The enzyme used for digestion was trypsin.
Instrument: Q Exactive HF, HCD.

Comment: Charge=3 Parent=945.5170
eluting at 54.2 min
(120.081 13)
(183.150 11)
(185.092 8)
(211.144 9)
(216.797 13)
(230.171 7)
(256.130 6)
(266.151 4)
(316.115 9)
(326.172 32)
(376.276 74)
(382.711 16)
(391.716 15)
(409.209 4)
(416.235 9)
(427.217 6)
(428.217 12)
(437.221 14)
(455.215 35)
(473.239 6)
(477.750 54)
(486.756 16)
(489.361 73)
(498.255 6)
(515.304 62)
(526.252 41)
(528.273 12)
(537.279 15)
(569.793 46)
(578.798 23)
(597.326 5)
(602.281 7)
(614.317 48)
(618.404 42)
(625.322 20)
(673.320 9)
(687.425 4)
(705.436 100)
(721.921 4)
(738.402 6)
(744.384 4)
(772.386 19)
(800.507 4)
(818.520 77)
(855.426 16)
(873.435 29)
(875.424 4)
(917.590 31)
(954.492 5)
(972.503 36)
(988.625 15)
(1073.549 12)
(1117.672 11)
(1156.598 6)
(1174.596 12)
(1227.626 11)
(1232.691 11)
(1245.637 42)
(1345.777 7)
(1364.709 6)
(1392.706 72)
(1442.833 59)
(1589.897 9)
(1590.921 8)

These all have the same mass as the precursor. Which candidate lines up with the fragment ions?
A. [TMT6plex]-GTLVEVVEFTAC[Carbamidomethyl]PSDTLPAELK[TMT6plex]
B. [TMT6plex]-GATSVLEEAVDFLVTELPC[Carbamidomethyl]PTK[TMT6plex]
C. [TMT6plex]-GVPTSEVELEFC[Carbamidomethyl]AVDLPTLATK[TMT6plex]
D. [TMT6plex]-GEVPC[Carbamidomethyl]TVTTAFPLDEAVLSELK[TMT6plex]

[TMT6plex]-GEVPC[Carbamidomethyl]TVTTAFPLDEAVLSELK[TMT6plex], listed as D.

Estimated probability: 99%
Fragment matches:
m/z 120.081: immonium F
m/z 183.150: PL-CO internal
m/z 211.144: PL internal
m/z 230.171: tag ion
m/z 316.115: DEA internal
m/z 326.172: EVP internal
m/z 376.276: y1
m/z 416.235: b2
m/z 455.215: PLDE internal
m/z 473.239: FPLD internal
m/z 489.361: y2
m/z 515.304: b3
m/z 526.252: PLDEA internal
m/z 618.404: y3
m/z 625.322: PLDEAV internal
m/z 687.425: y4-H2O
m/z 705.436: y4
m/z 721.921: y11++
m/z 772.386: b5
m/z 800.507: y5-H2O
m/z 818.520: y5
m/z 855.426: b6-H2O
m/z 873.435: b6
m/z 917.590: y6
m/z 954.492: b7-H2O
m/z 972.503: b7
m/z 988.625: y7
m/z 1073.549: b8
m/z 1117.672: y8
m/z 1156.598: b9-H2O
m/z 1174.596: b9
m/z 1227.626: b10-H2O
m/z 1232.691: y9
m/z 1245.637: b10
m/z 1345.777: y10
m/z 1364.709: a11
m/z 1392.706: b11
m/z 1442.833: y11
m/z 1589.897: y12